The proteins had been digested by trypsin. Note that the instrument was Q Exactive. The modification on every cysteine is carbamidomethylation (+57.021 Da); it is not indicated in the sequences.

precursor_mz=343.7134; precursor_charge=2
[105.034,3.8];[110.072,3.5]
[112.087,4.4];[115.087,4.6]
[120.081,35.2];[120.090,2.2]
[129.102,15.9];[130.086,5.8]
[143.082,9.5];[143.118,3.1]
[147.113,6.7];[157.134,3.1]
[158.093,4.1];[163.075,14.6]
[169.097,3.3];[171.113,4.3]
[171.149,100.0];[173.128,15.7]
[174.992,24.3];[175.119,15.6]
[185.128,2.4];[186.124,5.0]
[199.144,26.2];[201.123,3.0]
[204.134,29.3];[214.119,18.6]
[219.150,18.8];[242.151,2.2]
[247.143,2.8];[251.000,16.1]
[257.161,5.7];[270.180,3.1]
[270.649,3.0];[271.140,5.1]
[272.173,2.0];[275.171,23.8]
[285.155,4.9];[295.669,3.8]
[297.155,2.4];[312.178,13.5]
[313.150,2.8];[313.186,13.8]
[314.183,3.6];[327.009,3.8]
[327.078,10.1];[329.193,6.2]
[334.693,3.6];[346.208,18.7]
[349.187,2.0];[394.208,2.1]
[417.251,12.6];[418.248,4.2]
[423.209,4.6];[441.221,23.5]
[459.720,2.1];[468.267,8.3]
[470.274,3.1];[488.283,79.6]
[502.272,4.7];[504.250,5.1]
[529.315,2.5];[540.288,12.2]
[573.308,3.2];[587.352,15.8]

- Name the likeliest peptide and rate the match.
  VVAAAAGK 0.99

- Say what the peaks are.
  147.113 -> y1, 204.134 -> y2, 275.171 -> y3, 346.208 -> y4, 488.283 -> y6, 587.352 -> y7, 199.144 -> b2, 270.180 -> b3, 129.102 -> y1-H2O, 130.086 -> y1-NH3, 186.124 -> y2-H2O, 257.161 -> y3-H2O, 171.149 -> a2, 115.087 -> internal AA-CO, 143.082 -> internal AA, 143.118 -> internal VA-CO, 171.113 -> internal VA, 214.119 -> internal AAA, 242.151 -> internal VAA, 271.140 -> internal AAAG, 285.155 -> internal AAAA, 313.186 -> internal VAAA